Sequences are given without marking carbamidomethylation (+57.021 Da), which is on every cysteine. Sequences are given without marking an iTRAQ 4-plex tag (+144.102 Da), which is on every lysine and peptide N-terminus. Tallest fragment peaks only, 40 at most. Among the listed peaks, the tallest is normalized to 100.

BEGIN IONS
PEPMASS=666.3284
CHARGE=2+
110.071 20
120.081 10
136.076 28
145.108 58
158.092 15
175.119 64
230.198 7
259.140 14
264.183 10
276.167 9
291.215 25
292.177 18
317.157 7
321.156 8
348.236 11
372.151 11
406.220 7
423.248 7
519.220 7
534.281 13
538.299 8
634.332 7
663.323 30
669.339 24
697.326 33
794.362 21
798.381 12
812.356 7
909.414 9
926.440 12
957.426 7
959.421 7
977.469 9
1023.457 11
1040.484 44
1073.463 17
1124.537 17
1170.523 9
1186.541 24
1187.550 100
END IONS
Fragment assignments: 175.119 -> y_1 | 276.167 -> y_2 | 538.299 -> y_4 | 669.339 -> y_5 | 798.381 -> y_6 | 926.440 -> y_7 | 1040.484 -> y_8 | 292.177 -> b_1 | 406.220 -> b_2 | 534.281 -> b_3 | 663.323 -> b_4 | 794.362 -> b_5 | 957.426 -> b_6 | 158.092 -> y_1-17 | 259.140 -> y_2-17 | 909.414 -> y_7-17 | 1023.457 -> y_8-17 | 264.183 -> a_1 | 372.151 -> internal NQE | 120.081 -> imm(F) | 136.076 -> imm(Y) | 145.108 -> tag ion
Peptide call: FNQEMYVTR - 99%
Modified residues: only the fixed ones; Formula: C56[13C]3H90N15[15N]O17S; Calculated monoisotopic mass: 1330.6462 Da; Precursor mass error: -2.9 ppm; Intensity explained: 58%; Cleavages seen: 8 of 8; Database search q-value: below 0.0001; Taxon: Mus musculus; Observed mass: 1330.642 Da

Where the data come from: The sample was prepared from Mus musculus. Experimental condition: material: sperm; itraq mix: Cmtm4 knockout and wild type. Proteins were proteolysed with trypsin. The measurements were made on Q Exactive.